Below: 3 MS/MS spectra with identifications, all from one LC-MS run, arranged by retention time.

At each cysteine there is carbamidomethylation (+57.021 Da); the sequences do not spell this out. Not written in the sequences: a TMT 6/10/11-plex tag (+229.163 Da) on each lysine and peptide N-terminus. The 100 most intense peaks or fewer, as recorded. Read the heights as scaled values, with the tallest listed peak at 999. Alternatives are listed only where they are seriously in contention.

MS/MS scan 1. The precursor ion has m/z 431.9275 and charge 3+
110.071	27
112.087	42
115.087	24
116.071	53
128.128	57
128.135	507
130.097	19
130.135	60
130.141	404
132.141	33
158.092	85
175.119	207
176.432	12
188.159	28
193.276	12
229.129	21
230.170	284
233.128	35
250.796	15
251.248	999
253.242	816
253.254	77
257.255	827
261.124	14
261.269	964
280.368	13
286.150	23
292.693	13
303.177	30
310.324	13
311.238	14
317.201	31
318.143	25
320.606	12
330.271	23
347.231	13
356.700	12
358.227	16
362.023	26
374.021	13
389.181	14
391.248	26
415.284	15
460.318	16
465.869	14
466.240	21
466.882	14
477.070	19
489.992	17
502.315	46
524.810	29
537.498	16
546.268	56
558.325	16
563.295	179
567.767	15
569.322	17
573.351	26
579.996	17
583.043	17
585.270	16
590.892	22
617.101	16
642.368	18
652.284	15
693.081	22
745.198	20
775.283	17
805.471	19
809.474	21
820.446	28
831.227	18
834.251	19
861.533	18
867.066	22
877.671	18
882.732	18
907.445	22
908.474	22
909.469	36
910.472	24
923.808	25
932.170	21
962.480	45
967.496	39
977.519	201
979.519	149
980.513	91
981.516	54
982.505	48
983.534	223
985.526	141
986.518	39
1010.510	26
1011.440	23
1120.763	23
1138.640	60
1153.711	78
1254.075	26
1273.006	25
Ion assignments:
m/z 175.12: y1+ +R
m/z 303.18: y3+ +GA
m/z 466.24: y4+ +Y
m/z 563.30: y5+ +P
m/z 317.20: b1+ +S
m/z 524.81: b6++
m/z 158.09: y1-NH3+
m/z 229.13: y2-NH3+
m/z 286.15: y3-NH3+
m/z 546.27: y5-NH3+
m/z 112.09: immonium R-NH3
m/z 230.17: tag ion
m/z 128.13: reporter
m/z 128.14: reporter
m/z 130.14: reporter
m/z 130.14: reporter
Peptide matches: {"SGKPYGAR": "90%"}

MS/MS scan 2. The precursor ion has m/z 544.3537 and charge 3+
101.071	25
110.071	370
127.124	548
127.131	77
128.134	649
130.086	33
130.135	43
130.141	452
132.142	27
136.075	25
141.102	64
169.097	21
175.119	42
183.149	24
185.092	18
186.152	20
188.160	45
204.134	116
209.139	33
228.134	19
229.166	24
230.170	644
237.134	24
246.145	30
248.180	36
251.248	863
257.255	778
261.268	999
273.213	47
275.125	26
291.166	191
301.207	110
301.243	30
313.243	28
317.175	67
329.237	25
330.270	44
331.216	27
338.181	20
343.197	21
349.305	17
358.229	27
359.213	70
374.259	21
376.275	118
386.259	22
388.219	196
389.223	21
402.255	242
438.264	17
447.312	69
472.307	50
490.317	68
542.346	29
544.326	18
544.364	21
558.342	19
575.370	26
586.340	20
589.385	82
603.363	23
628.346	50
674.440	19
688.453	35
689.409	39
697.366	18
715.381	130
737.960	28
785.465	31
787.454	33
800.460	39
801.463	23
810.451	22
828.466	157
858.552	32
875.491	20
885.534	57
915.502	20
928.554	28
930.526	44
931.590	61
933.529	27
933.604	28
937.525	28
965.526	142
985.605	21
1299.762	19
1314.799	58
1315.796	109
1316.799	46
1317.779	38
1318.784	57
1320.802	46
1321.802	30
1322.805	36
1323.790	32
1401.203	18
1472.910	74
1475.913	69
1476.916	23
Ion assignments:
m/z 376.28: y1+ +K
m/z 490.32: y2+ +N
m/z 589.39: y3+ +V
m/z 688.45: y4+ +V
m/z 359.21: b1+ +E
m/z 586.34: b3+ +IN
m/z 472.31: b4++ +K
m/z 331.22: a1+
m/z 558.34: a3+
m/z 230.17: tag ion
m/z 127.12: reporter
m/z 127.13: reporter
m/z 128.13: reporter
m/z 130.14: reporter
m/z 130.14: reporter
Peptide matches: {"EINKVVNK": "90%"}

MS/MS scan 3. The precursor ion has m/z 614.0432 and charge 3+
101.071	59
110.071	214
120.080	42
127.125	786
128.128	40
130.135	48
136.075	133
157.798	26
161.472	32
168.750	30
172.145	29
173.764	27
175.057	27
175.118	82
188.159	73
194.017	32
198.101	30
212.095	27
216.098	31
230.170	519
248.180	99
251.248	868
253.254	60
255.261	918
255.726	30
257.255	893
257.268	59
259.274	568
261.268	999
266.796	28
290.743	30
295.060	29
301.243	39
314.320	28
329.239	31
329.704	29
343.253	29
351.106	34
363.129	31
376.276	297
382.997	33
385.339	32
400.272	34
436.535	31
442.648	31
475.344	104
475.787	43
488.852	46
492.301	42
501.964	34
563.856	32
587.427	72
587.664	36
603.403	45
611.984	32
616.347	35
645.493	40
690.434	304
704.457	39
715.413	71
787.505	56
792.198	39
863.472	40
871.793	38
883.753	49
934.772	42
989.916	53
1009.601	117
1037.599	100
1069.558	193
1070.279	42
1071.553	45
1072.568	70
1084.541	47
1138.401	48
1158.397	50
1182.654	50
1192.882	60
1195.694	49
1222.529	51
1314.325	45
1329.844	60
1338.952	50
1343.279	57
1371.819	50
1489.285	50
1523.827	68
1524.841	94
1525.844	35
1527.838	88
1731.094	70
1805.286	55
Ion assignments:
m/z 376.28: y1+ +K
m/z 475.34: y2+ +V
m/z 603.40: y3+ +Q
m/z 690.43: y4+ +S
m/z 1182.65: y8+
m/z 587.43: b1+ +K
m/z 787.51: b3+ +AE
m/z 1037.60: b5+ +SY
m/z 1009.60: a5+
m/z 101.07: immonium Q
m/z 136.08: immonium Y
m/z 230.17: tag ion
m/z 127.13: reporter
m/z 128.13: reporter
m/z 130.14: reporter
Peptide matches: {"KAESYISQVK": "90%"}

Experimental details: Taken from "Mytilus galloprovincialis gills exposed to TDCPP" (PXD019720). Origin (species): Mytilus galloprovincialis. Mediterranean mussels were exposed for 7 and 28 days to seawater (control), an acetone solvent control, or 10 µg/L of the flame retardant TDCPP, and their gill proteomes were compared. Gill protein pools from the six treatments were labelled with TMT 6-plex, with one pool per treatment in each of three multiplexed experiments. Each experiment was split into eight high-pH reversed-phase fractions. Enzyme used for proteolysis: trypsin. The data come from LTQ Orbitrap Elite.